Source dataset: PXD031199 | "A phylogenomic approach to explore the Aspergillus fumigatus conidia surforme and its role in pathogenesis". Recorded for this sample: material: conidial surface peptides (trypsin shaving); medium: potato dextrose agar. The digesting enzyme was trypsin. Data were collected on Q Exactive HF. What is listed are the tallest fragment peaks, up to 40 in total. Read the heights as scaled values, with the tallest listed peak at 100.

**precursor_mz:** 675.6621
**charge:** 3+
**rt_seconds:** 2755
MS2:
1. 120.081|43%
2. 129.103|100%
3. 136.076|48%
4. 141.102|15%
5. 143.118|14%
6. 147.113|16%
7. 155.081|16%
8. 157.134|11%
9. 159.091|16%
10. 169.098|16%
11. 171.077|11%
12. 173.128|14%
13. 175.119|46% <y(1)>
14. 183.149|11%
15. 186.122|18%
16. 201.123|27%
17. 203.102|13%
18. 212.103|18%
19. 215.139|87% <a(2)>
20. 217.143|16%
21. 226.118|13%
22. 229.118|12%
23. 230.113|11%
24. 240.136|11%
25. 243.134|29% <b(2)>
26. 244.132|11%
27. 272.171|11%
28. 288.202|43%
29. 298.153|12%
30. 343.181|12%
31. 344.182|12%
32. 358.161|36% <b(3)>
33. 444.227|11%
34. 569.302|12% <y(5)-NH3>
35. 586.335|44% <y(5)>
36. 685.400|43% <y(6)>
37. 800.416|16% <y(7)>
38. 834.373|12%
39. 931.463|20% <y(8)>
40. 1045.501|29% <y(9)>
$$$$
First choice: LEDLSPSTHNMDVPNVTR
Match probability: 0.90
Other candidates: none
Modified residues: none | Formula: C84H137N25O31S | Precursor error: +0.6 ppm | Share of listed intensity explained: 38% | Bonds covered: 8 of 17 | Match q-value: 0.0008 | Precursor neutral mass: 2023.964 Da | Residues the ladder does not order: L1-E2, L4-H9, P14-T17